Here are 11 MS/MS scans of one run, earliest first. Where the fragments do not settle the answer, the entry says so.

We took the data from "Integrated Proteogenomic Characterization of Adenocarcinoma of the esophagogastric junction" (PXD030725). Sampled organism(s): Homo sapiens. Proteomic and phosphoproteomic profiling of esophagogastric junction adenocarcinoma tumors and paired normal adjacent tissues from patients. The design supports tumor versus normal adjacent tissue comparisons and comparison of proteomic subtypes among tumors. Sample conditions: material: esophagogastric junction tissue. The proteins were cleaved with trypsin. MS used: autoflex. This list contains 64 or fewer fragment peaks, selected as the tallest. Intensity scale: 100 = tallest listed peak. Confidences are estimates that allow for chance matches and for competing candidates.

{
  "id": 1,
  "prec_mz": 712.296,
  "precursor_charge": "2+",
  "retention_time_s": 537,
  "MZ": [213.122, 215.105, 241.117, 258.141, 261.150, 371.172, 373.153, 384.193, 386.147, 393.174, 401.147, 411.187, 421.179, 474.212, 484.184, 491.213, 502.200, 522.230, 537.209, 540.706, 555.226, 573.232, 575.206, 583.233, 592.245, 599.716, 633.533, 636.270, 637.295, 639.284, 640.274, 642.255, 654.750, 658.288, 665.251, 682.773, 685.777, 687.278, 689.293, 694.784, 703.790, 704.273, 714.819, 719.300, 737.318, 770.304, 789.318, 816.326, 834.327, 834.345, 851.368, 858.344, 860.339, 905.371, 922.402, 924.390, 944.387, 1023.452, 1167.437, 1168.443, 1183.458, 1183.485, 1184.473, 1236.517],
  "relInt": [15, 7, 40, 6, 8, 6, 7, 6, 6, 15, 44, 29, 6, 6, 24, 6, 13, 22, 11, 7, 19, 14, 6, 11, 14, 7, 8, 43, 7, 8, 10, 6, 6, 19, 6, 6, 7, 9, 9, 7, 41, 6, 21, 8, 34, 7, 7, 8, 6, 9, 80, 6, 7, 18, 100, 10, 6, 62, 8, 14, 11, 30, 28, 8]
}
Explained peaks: 213.122 is a2, 241.117 is b2, 373.153 is a3, 401.147 is b3, 421.179 is y3, 484.184 is b4-H2O, 502.200 is b4, 522.230 is y4, 555.226 is b5-H2O, 573.232 is b5, 583.233 is y10-H2O++, 592.245 is y10++, 636.270 is y5, 687.278 is b6, 703.790 is prec-NH3++, 719.300 is y6-H2O, 737.318 is y6, 770.304 is b7-H2O, 834.345 is y7-NH3, 851.368 is y7, 905.371 is y8-NH3, 922.402 is y8, 1023.452 is y9, 1183.485 is y10
Call: (+26)-VDC(cam)TANTNTC(cam)NK
Probability correct: 90%
Matched intensity: 64%
Bonds covered: 8 of 11
Protein match: Protein disulfide-isomerase A3 (PDIA3, P30101)
Position in protein: 83-94
Order not fixed by the main ion series: V1-D2, C10-K12

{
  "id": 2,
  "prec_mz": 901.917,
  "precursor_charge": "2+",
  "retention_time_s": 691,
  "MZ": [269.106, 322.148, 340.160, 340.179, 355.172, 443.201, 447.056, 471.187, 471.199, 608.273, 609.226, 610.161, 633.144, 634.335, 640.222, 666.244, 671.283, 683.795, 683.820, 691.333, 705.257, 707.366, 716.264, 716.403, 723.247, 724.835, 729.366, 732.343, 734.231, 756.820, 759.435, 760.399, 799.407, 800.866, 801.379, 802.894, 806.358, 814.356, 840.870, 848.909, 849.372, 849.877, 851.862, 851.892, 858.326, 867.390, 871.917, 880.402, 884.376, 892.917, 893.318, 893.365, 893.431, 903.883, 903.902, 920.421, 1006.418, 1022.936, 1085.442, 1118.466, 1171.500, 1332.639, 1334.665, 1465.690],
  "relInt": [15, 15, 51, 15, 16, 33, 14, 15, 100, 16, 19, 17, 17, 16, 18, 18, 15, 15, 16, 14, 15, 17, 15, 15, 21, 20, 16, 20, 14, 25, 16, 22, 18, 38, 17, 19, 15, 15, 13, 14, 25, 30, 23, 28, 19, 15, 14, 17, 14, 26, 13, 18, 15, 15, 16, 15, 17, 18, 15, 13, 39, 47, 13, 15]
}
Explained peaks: 322.148 is b3-H2O, 340.160 is b3, 471.199 is b4, 732.343 is y14++, 760.399 is y7, 800.866 is y15++, 806.358 is b16-NH3++, 892.917 is prec-H2O++, 1171.500 is b11, 1332.639 is y13
Call: TTHMPSASTEQPTATSR
Probability correct: 85%
Matched intensity: 29%
Bonds covered: 5 of 16
Protein match: Mucin-5AC (MUC5AC, P98088)
Order not fixed by the main ion series: P5-E10, P12-R17

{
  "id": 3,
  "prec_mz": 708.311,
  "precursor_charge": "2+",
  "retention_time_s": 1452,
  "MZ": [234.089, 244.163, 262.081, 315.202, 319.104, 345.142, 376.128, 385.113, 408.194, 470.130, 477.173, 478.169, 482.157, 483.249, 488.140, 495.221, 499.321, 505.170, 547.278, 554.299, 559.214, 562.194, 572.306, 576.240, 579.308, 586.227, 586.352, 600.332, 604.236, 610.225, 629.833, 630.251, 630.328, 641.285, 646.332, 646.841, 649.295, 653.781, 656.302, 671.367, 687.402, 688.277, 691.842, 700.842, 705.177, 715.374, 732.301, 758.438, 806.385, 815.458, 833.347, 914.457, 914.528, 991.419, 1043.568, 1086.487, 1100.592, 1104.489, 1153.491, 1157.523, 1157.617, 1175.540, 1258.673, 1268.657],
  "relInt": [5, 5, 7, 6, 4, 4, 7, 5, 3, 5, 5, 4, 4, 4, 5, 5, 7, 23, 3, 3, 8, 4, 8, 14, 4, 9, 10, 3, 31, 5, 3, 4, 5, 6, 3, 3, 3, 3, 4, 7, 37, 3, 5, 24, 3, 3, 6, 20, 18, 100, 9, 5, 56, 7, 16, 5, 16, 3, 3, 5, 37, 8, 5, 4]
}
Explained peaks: no ion series assigned
Call: unassigned

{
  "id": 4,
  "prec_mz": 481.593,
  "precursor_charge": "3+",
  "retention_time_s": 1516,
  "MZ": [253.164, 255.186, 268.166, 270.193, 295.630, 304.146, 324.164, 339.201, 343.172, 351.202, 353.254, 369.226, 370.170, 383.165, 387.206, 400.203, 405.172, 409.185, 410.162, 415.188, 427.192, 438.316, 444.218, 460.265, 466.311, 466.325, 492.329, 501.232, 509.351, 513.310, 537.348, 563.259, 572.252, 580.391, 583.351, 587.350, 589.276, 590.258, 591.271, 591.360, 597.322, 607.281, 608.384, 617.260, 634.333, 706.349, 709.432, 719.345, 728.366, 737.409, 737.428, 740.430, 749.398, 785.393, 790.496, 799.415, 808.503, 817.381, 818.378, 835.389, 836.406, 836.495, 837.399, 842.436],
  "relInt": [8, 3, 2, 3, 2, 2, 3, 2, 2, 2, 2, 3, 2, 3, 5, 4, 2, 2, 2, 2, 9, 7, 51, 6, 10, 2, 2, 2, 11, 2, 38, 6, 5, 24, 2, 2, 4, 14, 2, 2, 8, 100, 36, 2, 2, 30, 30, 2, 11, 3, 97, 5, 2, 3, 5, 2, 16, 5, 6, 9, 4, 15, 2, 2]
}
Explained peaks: 253.164 is b2-NH3, 268.166 is int PVA, 270.193 is b2, 295.630 is y5-NH3++, 304.146 is y5++, 339.201 is int PVAA, 370.170 is y3-NH3, 427.192 is y4-NH3, 438.316 is a4, 444.218 is y4, 466.311 is b4, 509.351 is a5, 537.348 is b5, 580.391 is a6, 589.276 is y5-H2O, 590.258 is y5-NH3, 591.360 is b6-NH3, 607.281 is y5, 608.384 is b6, 706.349 is y6, 709.432 is a7, 737.428 is b7, 808.503 is a8, 817.381 is y7-H2O, 835.389 is y7, 836.495 is b8
Call: LRPVAAEVYGT(-h2o)ER
Probability correct: 60%
Lower-ranked matches: LRPVAAEVYGTE(-h2o)R (prob. 25%)
Too few site-determining ions to place the modification firmly.
Protein match: Lactotransferrin (LTF, P02788)
Position in protein: 93-105

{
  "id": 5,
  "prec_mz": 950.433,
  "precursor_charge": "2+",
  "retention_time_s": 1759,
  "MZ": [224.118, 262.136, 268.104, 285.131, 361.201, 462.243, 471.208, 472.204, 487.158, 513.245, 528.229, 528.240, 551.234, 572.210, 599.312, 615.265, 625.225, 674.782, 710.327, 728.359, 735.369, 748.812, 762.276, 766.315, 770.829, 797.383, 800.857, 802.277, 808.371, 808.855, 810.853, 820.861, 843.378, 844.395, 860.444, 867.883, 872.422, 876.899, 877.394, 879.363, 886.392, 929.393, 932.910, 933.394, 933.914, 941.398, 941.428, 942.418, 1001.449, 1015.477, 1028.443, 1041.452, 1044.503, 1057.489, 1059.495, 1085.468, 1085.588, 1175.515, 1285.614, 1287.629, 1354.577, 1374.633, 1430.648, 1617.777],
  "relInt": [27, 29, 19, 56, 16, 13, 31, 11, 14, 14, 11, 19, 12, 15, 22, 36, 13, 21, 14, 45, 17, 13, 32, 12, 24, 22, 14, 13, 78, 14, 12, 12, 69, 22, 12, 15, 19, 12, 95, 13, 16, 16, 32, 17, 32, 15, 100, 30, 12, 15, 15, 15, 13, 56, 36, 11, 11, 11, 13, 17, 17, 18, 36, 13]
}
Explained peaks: 262.136 is y2, 285.131 is b2, 471.208 is b3, 528.240 is b4, 599.312 is y5, 615.265 is b5, 710.327 is b6-H2O, 728.359 is b6, 797.383 is y7-H2O, 808.371 is y15++, 810.853 is b15-H2O++, 843.378 is b7, 867.883 is y16-H2O++, 872.422 is y8, 876.899 is y16++, 877.394 is b16++, 941.428 is prec-H2O++, 1028.443 is b9, 1057.489 is y10, 1085.468 is b10, 1285.614 is y12
Call: FHWGSLDGQGSEHTVDK
Probability correct: 99%
Matched intensity: 50%
Bonds covered: 12 of 16
Protein match: Carbonic anhydrase 2 (CA2, P00918)
Position in protein: 95-111
Order not fixed by the main ion series: G8-Q9, S11-E12, H13-V15

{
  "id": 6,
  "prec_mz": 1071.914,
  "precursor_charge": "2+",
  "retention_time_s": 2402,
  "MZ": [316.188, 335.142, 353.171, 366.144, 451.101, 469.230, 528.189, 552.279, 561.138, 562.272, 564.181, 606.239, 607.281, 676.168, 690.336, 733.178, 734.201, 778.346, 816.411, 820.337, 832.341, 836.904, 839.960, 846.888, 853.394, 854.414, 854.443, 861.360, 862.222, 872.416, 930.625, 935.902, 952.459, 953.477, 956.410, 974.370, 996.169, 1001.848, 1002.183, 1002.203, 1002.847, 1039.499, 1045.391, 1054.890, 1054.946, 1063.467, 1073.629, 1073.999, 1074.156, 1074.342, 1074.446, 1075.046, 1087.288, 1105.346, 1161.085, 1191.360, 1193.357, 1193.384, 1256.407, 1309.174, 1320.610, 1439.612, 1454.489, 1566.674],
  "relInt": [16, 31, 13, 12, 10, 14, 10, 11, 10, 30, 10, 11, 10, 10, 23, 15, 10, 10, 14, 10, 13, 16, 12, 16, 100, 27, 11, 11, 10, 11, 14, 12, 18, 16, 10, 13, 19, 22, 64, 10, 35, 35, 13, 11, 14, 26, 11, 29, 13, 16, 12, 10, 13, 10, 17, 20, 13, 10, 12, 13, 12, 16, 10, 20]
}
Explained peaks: 335.142 is y2, 561.138 is b4, 562.272 is y4, 676.168 is b5, 690.336 is y5, 733.178 is b6, 846.888 is y14-H2O++, 853.394 is y6, 862.222 is b7, 935.902 is y15++, 952.459 is y7, 1039.499 is y8, 1087.288 is b9-NH3, 1191.360 is b10
Call: C(pyrocam)EC(cam)QDGENQSVYQNLC(cam)R
Probability correct: 70%

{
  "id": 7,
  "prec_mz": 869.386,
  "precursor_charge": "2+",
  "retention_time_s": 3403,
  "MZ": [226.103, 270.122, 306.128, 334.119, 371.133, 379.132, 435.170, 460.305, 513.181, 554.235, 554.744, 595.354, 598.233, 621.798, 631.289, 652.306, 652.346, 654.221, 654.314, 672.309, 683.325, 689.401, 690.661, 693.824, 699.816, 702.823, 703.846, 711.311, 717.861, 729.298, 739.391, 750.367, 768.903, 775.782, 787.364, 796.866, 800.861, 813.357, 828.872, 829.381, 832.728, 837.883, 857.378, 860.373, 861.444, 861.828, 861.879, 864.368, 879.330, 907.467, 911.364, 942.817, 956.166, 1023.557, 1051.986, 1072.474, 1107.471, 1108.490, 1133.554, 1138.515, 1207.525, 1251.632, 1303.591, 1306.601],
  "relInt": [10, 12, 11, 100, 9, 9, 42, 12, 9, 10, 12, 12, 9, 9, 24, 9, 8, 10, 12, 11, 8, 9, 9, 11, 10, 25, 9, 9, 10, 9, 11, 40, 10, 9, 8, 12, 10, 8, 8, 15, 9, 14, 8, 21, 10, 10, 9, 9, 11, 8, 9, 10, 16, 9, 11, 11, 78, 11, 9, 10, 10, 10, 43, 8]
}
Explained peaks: no ion series assigned
Call: no reliable match

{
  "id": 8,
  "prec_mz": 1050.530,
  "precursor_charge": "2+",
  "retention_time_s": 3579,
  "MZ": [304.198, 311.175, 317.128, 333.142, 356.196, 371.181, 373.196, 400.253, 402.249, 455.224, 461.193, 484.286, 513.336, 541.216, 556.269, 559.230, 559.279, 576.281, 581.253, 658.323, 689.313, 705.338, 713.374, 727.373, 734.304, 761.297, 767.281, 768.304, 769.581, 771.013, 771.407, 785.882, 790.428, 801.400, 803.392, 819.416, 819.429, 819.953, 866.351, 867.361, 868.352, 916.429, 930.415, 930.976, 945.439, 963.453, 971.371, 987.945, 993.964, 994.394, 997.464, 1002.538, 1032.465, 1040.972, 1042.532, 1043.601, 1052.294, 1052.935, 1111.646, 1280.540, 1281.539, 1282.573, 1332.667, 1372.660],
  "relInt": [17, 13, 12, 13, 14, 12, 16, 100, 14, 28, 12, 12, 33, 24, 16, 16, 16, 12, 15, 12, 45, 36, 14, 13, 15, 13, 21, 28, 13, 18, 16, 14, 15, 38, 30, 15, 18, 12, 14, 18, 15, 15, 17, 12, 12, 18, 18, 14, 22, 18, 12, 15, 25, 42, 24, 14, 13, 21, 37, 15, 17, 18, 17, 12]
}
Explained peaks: 400.253 is y4, 513.336 is y5, 541.216 is b6-H2O, 559.230 is b6, 761.297 is b8, 771.407 is y14++, 819.429 is y15-NH3++, 1111.646 is y10
Call: GGSDELSDDITQQQLLPGVK
Probability correct: 45%

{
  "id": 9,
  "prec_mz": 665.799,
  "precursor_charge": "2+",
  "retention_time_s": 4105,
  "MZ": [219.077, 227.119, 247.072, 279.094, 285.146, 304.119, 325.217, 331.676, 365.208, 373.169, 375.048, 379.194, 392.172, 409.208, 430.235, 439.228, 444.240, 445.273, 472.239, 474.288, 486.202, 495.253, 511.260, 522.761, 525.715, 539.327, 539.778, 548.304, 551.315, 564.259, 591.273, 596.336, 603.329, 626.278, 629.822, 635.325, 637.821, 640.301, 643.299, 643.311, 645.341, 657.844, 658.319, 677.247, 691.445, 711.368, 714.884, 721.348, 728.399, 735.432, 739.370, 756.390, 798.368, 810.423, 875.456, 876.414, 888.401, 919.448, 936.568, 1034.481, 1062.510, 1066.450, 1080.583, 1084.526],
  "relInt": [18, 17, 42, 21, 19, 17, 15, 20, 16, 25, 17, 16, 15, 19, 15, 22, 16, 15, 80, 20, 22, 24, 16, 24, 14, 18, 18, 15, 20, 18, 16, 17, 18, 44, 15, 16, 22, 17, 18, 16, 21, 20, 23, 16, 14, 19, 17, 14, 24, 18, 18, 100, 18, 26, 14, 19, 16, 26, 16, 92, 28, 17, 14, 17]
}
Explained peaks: 373.169 is b3, 444.240 is a4, 472.239 is b4, 511.260 is b5-H2O, 626.278 is b6-NH3, 643.299 is b6, 739.370 is b7-NH3, 756.390 is b7, 919.448 is b8, 1034.481 is b9
Call: DKEVGNLYDMF
Probability correct: 99%
Matched intensity: 30%
Bonds covered: 6 of 10
Protein match: Deoxynucleoside triphosphate triphosphohydrolase SAMHD1 (SAMHD1, Q9Y3Z3)
Position in protein: 353-363
Order not fixed by the main ion series: D1-E3, G5-N6, M10-F11

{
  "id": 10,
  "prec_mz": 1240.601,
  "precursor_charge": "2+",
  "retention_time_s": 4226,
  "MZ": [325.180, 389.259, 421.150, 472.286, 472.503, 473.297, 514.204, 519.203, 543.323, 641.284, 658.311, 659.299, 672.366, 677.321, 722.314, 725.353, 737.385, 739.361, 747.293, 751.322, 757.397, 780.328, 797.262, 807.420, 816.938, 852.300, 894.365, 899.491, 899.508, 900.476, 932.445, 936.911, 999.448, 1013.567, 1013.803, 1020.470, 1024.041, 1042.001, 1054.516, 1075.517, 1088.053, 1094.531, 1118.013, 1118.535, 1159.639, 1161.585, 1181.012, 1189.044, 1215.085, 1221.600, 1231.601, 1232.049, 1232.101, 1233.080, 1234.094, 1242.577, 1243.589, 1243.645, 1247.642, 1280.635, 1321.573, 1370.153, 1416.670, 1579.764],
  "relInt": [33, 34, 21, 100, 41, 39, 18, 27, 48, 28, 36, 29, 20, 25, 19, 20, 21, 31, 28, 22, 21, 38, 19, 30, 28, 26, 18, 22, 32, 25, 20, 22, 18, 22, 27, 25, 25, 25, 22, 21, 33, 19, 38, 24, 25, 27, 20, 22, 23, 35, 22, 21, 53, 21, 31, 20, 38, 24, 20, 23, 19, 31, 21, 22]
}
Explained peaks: 472.286 is y4, 543.323 is y5, 672.366 is y6, 899.491 is y8, 1159.639 is y10, 1231.601 is prec-H2O++, 1232.101 is prec-H2O++ iso1
Call: ASEISSTVQEEC(cam)FLNLEAPISR
Probability correct: 80%

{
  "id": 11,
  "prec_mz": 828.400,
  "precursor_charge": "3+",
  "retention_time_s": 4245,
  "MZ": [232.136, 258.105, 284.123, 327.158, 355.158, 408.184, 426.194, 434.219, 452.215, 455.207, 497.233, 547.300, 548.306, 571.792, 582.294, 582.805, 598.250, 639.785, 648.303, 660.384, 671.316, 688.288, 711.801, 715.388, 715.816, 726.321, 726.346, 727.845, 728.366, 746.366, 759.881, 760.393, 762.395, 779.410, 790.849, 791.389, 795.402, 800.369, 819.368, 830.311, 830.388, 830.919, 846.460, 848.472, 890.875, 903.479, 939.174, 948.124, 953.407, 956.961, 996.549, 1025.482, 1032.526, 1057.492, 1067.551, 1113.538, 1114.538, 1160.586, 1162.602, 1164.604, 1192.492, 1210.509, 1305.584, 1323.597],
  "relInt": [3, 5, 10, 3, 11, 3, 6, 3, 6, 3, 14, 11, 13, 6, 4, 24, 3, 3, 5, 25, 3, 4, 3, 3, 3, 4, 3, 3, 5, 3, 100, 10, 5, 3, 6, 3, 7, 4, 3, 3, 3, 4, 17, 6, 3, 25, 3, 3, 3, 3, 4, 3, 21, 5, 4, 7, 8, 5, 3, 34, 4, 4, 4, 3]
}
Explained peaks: 258.105 is b2, 434.219 is y3, 497.233 is b9++, 547.300 is y4, 571.792 is y9-H2O++, 660.384 is y5, 726.321 is b13++, 790.849 is b14++, 819.368 is b15++, 846.460 is y6, 903.479 is y7, 956.961 is y16++, 1025.482 is b18++, 1032.526 is y8, 1113.538 is y19++, 1160.586 is y9, 1192.492 is b11-H2O, 1210.509 is b11, 1305.584 is b12-H2O, 1323.597 is b12
Call: EQLAEHLGDC(cam)GLQEGWLLVC(cam)R
Probability correct: 99%
Matched intensity: 34%
Bonds covered: 11 of 20
Protein match: E3 ubiquitin-protein ligase HECTD3 (HECTD3, Q5T447)
Position in protein: 124-144
Order not fixed by the main ion series: E1-Q2, L3-E5, H6-D9, C10-G11, V19-R21